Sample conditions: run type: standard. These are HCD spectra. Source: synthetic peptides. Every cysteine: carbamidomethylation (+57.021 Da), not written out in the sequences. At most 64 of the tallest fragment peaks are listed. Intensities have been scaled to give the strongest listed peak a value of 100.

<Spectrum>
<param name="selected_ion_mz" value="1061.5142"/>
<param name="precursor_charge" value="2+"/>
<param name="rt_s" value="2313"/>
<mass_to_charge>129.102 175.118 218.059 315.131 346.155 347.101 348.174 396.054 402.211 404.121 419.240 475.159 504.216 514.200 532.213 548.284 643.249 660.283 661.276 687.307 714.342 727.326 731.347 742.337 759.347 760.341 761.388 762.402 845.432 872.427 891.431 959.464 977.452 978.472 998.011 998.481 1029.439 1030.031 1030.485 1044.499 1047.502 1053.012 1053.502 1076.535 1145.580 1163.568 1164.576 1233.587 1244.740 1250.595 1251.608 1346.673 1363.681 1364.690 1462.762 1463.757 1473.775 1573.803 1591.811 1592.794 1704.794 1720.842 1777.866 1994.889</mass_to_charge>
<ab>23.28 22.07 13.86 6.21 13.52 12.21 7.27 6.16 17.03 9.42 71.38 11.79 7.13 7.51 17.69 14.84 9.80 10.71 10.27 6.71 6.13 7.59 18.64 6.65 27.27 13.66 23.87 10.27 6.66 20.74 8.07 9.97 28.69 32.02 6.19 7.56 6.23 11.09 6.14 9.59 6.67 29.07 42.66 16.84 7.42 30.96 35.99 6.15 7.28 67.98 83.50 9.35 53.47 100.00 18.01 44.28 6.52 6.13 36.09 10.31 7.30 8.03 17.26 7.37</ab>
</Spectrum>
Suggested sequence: KGCGEQVLSSVSENVEPFR (prob. 0.99)
Modifications: only the fixed ones
Theoretical neutral mass: 2121.0161 Da
Mass error: -1.0 ppm
Cleavages seen: 12 of 18
Neutral mass: 2121.014 Da
Peak identities:
m/z 175.118: y1
m/z 218.059: int(GC)
m/z 315.131: int(GEQ)
m/z 346.155: b3
m/z 347.101: int(CGE)
m/z 402.211: y3-17
m/z 404.121: int(GCGE)
m/z 419.240: y3
m/z 475.159: int(CGEQ)
m/z 514.200: b5-18
m/z 532.213: b5
m/z 548.284: y4
m/z 643.249: b6-17
m/z 660.283: b6
m/z 731.347: a7
m/z 759.347: b7
m/z 761.388: y6
m/z 872.427: b8
m/z 959.464: b9
m/z 977.452: y8
m/z 1053.012: prec-17(2+)
m/z 1076.535: y9
m/z 1145.580: b11
m/z 1163.568: y10
m/z 1164.576: y10 M+1
m/z 1233.587: y11-17
m/z 1250.595: y11
m/z 1251.608: y11 M+1
m/z 1346.673: y12-17
m/z 1363.681: y12
m/z 1462.762: y13
m/z 1573.803: y14-17